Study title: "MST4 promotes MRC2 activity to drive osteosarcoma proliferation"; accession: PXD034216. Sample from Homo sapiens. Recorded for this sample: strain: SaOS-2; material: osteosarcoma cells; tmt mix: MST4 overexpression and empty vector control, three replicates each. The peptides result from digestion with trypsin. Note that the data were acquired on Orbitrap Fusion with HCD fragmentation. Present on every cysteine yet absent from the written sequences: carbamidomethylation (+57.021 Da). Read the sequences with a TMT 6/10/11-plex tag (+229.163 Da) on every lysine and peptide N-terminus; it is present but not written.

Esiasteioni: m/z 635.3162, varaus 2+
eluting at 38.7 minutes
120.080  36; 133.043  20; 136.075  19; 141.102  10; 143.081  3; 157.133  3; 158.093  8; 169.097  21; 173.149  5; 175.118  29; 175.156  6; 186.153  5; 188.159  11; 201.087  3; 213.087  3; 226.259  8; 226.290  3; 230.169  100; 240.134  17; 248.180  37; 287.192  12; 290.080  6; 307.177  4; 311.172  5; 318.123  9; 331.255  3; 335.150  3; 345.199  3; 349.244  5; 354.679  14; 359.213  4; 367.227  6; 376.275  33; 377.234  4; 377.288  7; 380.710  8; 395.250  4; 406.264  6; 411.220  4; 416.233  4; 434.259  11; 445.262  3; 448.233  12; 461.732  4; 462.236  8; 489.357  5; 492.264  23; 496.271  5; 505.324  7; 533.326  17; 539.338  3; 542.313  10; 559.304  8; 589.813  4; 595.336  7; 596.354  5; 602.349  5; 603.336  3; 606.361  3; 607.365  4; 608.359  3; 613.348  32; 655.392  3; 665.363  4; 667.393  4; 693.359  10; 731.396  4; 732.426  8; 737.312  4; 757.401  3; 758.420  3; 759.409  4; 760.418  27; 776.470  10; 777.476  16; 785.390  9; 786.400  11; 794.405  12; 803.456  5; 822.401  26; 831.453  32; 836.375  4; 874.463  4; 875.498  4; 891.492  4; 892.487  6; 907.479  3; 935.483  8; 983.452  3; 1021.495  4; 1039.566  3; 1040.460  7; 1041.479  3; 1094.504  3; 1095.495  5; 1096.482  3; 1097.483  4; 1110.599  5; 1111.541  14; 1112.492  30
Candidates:
- GFVCELCR (almost certain)
Modifications: only the fixed ones
Chemical formula: C51[13C]4H89N14[15N]O15S2
Calculated monoisotopic mass: 1268.6209 Da
Matched intensity: 35%
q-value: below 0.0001
Protein match: Differentially expressed in FDCP 8 homolog (DEF8, Q6ZN54)
Order not fixed by the main ion series: none
Interpreted peaks: 230.169 is whole tag, 120.080 is immonium F, 175.118 is y1, 822.401 is b5, 133.043 is immonium C(cam), 533.326 is b3, 794.405 is a5, 448.233 is y3, 287.192 is b1, 434.259 is b2, 693.359 is b4, 318.123 is y2-17, 158.093 is y1-17, 935.483 is b6, 505.324 is a3, 406.264 is a2, 737.312 is y5, 836.375 is y6, 665.363 is a4, 983.452 is y7, 335.150 is y2